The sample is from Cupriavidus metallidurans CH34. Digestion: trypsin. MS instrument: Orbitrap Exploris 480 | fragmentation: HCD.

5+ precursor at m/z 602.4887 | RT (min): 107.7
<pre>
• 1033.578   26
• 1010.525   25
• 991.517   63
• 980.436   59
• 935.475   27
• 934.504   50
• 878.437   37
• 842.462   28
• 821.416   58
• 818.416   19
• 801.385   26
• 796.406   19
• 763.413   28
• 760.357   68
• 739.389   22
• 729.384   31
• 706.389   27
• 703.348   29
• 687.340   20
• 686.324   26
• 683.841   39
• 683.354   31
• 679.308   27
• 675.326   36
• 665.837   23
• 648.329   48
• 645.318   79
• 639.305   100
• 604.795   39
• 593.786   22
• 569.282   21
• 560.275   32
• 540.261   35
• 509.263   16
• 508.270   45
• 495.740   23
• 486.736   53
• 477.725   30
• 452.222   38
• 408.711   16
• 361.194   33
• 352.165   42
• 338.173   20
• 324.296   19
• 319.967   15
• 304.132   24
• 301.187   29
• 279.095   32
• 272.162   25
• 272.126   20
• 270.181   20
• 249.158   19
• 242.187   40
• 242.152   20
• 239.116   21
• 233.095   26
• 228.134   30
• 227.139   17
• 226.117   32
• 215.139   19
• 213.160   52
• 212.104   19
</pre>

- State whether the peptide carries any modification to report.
  Yes, report deamidation on N23.

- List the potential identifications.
  HTNVGGHISSFASAATLYDVGYN(+0.98)HFWR
How sure: firm

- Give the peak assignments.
  215.139 [TL internal] | 239.116 [b2] | 272.126 [DVG internal] | 352.165 [b7++] | 361.194 [y2] | 408.711 [b8++] | 452.222 [b4] | 486.736 [b10-H2O++] | 495.740 [b10++] | 508.270 [y3] | 540.261 [y8++] | 560.275 [b11-H2O++] | 569.282 [b11++] | 604.795 [b12++] | 639.305 [b13-H2O++] | 645.318 [y4] | 675.326 [b14-NH3++] | 679.308 [y10++] | 683.841 [b14++] | 760.357 [y5] | 980.436 [y7]

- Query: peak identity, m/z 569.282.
  The peak at m/z 569.282 is assigned to b11++, which represents the first 11 residues (HTNVGGHISSF), charge 2+.

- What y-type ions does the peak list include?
  y2, y3, y4, y5, y7, y8 and y10.

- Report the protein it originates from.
  Pyruvate dehydrogenase E1 component (aceE, Q1LP44), residues 107 to 133.

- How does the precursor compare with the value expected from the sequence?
  Error in ppm: +2.3 (calculated m/z 602.4873).